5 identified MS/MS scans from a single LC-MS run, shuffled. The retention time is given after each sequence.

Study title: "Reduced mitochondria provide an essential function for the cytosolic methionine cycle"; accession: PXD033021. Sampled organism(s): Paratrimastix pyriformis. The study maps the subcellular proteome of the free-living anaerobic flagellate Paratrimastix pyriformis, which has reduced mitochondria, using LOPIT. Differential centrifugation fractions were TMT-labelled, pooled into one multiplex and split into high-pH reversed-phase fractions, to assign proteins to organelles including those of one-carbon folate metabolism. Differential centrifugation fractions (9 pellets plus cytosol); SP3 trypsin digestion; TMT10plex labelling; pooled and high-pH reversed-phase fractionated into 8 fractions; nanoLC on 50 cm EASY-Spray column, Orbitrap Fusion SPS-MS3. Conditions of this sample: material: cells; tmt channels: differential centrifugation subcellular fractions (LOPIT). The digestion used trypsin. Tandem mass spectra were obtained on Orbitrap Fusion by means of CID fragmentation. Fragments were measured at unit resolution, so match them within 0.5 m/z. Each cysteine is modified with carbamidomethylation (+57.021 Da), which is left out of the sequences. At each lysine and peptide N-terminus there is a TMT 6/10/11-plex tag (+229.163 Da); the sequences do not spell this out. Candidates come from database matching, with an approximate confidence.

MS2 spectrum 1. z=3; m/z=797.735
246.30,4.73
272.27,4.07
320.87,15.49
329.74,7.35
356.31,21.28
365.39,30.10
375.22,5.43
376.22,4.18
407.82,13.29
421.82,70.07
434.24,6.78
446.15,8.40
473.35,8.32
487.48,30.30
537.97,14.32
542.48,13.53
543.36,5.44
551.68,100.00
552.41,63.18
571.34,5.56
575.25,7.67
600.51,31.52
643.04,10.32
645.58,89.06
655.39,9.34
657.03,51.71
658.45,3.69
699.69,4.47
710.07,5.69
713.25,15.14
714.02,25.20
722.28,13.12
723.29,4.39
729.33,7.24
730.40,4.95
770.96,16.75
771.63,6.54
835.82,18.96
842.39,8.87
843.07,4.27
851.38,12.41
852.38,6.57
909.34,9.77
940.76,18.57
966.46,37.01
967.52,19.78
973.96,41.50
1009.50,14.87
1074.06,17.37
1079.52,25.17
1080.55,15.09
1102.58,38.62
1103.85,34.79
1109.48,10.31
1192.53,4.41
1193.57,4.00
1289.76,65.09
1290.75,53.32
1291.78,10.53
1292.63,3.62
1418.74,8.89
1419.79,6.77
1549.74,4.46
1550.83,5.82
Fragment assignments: y2 +AR 246.30, y3 +E 375.22, y4 +A 446.15, y5 +E 575.25, y6 +F 722.28, y7 +E 851.38, y8 +D 966.46, y9 +L 1079.52, y10 +I 1192.53, y11 +P 1289.76, y11^2 645.58, y12 +E 1418.74, y12^2 710.07, y13 +M 1549.74, b2 +GF 434.24, b3 +H 571.34, b4 +S 658.45, b4^2 329.74, b5 +A 729.33, b5^2 365.39, b6 +L 842.39, b6^2 421.82, b7^2 +M 487.48, b8 +E 1102.58, b8^2 551.68, b9^2 +P 600.51, b10^2 +I 657.03, b11^2 +L 713.25, b12^2 +D 770.96, b13^2 +E 835.82, b14^2 +F 909.34, b15^2 +E 973.96, b18^2 +AEA 1109.48, b4-18^2 320.87, y6 isotope 723.29, y7 isotope 852.38, y8 isotope 967.52, y9 isotope 1080.55, y10 isotope 1193.57, y11 isotope 1290.75, y12 isotope 1419.79
Proposed peptide: GFHSALMEPILDEFEAEAR, 0.99
RT: 140.1 min

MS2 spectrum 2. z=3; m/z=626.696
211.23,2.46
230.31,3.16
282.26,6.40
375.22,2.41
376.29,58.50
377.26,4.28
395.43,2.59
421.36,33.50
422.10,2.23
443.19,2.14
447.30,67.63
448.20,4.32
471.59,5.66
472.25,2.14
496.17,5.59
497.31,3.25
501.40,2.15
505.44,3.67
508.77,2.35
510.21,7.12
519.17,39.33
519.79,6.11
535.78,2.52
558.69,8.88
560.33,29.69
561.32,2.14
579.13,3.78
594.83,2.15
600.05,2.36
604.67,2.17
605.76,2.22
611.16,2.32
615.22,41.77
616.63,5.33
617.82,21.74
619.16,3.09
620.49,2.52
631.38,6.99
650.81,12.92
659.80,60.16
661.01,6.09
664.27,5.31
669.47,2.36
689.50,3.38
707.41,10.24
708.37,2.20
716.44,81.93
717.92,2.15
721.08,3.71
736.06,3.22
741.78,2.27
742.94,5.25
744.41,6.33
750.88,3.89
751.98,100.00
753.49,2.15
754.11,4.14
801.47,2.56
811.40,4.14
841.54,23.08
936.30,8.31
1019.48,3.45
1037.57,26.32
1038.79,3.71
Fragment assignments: y1 +K 376.29, y2 +A 447.30, y3 +L 560.33, y4 +A 631.38, y5 +I 744.41, y6 +P 841.54, y6^2 421.36, y8^2 +QT 535.78, y11^2 +YGS 689.50, y12^2 +G 717.92, b3 +DVG 501.40, b4 +Y 664.27, b7 +GSQ 936.30, b8 +T 1037.57, b8^2 519.17, b11^2 +PIA 659.80, b12^2 +L 716.44, b13^2 +A 751.98, b8-18 1019.48, b9-18^2 558.69, b10-18^2 615.22, b11-18^2 650.81, b12-18^2 707.41, y1 isotope 377.26, y2 isotope 448.20, y3 isotope 561.32
Proposed peptide: DVGYGSQTPIALAK, 0.99
RT: 103.4 min

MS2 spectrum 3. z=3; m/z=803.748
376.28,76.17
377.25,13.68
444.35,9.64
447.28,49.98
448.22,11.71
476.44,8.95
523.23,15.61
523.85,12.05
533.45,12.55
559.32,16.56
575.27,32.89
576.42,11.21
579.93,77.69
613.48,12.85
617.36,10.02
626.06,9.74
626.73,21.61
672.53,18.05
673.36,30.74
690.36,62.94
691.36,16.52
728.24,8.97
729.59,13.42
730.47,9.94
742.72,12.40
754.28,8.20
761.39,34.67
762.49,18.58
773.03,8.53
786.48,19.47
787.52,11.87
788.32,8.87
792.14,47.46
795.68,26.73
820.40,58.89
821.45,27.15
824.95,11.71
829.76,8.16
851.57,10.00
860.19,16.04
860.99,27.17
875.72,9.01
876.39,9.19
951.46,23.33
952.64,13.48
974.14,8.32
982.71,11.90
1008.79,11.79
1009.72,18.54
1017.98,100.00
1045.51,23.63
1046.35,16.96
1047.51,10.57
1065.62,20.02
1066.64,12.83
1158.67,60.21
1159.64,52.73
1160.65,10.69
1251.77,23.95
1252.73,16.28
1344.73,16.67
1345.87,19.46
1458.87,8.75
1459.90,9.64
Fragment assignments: y1 +K 376.28, y2 +A 447.28, y3 +Q 575.27, y4 +D 690.36, y5 +A 761.39, y6 +W(kyn) 951.46, y6^2 476.44, y7 +N 1065.62, y7^2 533.45, y11^2 795.68, y12^2 +C 875.72, b2 +TI 444.35, b3 +D 559.32, b5 +TC 820.40, b7 +PQ 1045.51, b8 +I 1158.67, b8^2 579.93, b9 +W 1344.73, b11^2 +NW(kyn) 824.95, b15^2 1017.98, b12-18^2 851.57, y1 isotope 377.25, y2 isotope 448.22, y3 isotope 576.42, y4 isotope 691.36, y5 isotope 762.49, b5 isotope 821.45, y6 isotope 952.64, b7 isotope 1046.35, y7 isotope 1066.64, b8 isotope 1159.64
Proposed peptide: TIDTCPQIWNW(kyn)ADQAK, 0.90
RT: 126.7 min

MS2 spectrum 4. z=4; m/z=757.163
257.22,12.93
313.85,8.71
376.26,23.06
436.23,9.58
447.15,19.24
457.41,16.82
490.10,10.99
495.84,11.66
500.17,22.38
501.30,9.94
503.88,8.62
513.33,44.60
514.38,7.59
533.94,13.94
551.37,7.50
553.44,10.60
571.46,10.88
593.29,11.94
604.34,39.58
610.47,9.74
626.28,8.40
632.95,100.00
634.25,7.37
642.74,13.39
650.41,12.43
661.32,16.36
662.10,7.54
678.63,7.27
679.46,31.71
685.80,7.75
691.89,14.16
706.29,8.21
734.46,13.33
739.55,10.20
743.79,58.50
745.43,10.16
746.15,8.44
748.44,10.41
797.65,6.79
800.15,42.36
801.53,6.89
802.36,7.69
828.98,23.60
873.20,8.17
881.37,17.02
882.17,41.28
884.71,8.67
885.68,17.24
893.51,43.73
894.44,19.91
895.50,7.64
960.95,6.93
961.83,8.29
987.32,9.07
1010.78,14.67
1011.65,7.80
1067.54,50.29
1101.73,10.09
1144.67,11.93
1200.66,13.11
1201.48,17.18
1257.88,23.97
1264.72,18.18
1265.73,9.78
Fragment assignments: y1 +K 376.26, y2 +H 513.33, y2^2 257.22, y3 +I 626.28, y3^2 313.85, y4 +L 739.55, y6 +PG 893.51, y7^2 +I 503.88, y8^2 +V 553.44, y10^2 +GH 650.41, y12^2 +EG 743.79, y13^2 +I 800.15, y13^3 533.94, y14^2 +Y 881.37, y15^3 +Y 642.74, b2 +NI 457.41, b3 +F 604.34, b4 +G 661.32, b7 +PND 987.32, b8 +N 1101.73, b8^2 551.37, b9 +Y 1264.72, b9^2 632.95, b15^2 960.95, b16^2 +V 1010.78, b20^2 1200.66, y2 isotope 514.38, y6 isotope 894.44, b9 isotope 1265.73
Proposed peptide: NIFGPNDNYYIEGGHVIPGLIHK, 0.99
RT: 121.4 min

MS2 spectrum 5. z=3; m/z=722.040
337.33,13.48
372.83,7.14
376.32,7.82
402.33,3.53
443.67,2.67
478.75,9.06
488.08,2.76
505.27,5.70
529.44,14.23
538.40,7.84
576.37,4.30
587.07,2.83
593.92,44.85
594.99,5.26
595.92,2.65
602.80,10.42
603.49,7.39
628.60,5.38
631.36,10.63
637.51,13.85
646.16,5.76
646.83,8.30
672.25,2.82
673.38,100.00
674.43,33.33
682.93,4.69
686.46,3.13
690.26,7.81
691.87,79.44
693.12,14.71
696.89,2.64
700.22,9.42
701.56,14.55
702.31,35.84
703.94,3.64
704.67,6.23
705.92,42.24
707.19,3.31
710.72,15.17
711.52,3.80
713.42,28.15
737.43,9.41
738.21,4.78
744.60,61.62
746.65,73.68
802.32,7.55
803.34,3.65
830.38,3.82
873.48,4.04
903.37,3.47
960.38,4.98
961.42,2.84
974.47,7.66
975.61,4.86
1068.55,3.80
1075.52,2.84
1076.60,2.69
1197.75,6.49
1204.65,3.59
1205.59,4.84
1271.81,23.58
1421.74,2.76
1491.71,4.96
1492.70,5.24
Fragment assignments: y1 +K 376.32, y2 +E 505.27, y3 +A 576.37, y4 +P 673.38, y4^2 337.33, y5 +A 744.60, y5^2 372.83, y6 +E 873.48, y10^2 631.36, b6 802.32, b7 +T 903.37, b8 +A 974.47, b9 +T 1075.52, b9^2 538.40, b10 +E 1204.65, b10^2 602.80, b12^2 +SE 710.72, b13 +A 1491.71, b13^2 746.65, b5-18 713.42, b8-18^2 478.75, b9-18^2 529.44, b10-18^2 593.92, b11-18^2 637.51, b13-18^2 737.43, a2 402.33, y4 isotope 674.43, b6 isotope 803.34, b8 isotope 975.61, b13 isotope 1492.70
Proposed peptide: AEEATATATESEAPAEK, 0.99
RT: 67.9 min